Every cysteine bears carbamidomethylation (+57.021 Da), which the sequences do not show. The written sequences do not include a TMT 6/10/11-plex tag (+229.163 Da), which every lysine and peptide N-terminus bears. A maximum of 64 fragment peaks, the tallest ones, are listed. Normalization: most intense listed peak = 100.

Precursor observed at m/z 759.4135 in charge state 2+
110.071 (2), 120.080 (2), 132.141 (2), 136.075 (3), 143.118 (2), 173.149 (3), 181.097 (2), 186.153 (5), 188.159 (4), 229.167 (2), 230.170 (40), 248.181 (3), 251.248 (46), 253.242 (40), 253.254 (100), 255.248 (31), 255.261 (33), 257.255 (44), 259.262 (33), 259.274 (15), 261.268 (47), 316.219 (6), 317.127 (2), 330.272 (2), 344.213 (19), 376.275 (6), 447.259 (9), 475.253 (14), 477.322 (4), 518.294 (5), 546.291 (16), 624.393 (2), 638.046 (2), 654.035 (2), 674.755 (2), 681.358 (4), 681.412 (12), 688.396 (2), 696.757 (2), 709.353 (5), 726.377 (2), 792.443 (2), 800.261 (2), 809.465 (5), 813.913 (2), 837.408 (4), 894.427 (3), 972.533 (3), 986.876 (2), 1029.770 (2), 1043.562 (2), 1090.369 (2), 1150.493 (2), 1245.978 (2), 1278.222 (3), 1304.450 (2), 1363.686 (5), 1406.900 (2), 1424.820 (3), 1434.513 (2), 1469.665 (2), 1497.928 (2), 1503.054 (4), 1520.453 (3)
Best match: NMAYQGFTK (99%)
Modified residues: only the fixed ones
Matched intensity: 26%
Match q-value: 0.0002
Observed mass: 1516.812 Da
Residues whose order the peaks leave open: none
Fragment annotation:
110.071 2 n/a
120.080 2 imm(F)
132.141 2 n/a
136.075 3 imm(Y)
143.118 2 n/a
173.149 3 n/a
181.097 2 n/a
186.153 5 n/a
188.159 4 n/a
229.167 2 n/a
230.170 40 tag ion
248.181 3 n/a
251.248 46 n/a
253.242 40 n/a
253.254 100 n/a
255.248 31 n/a
255.261 33 n/a
257.255 44 n/a
259.262 33 n/a
259.274 15 n/a
261.268 47 n/a
316.219 6 a1
317.127 2 n/a
330.272 2 n/a
344.213 19 b1
376.275 6 y1
447.259 9 a2
475.253 14 b2
477.322 4 y2
518.294 5 a3
546.291 16 b3
624.393 2 y3
638.046 2 n/a
654.035 2 n/a
674.755 2 n/a
681.358 4 a4
681.412 12 y4
688.396 2 n/a
696.757 2 n/a
709.353 5 b4
726.377 2 n/a
792.443 2 y5-NH3
800.261 2 n/a
809.465 5 y5
813.913 2 n/a
837.408 4 b5
894.427 3 b6
972.533 3 y6
986.876 2 n/a
1029.770 2 n/a
1043.562 2 y7
1090.369 2 n/a
1150.493 2 n/a
1245.978 2 n/a
1278.222 3 n/a
1304.450 2 n/a
1363.686 5 n/a
1406.900 2 n/a
1424.820 3 n/a
1434.513 2 n/a
1469.665 2 n/a
1497.928 2 n/a
1503.054 4 n/a
1520.453 3 n/a

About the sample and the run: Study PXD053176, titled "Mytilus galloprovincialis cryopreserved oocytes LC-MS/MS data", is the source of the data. The sample comes from Mytilus galloprovincialis. Sample conditions: material: oocytes; multiplexed conditions: seawater control, DMSO 1.5 M, ethylene glycol 1.5 M, each cryoprotectant with flash freezing or monitored slow freezing; fraction: 6. Digestion enzyme: trypsin. Instrument | LTQ Orbitrap Elite.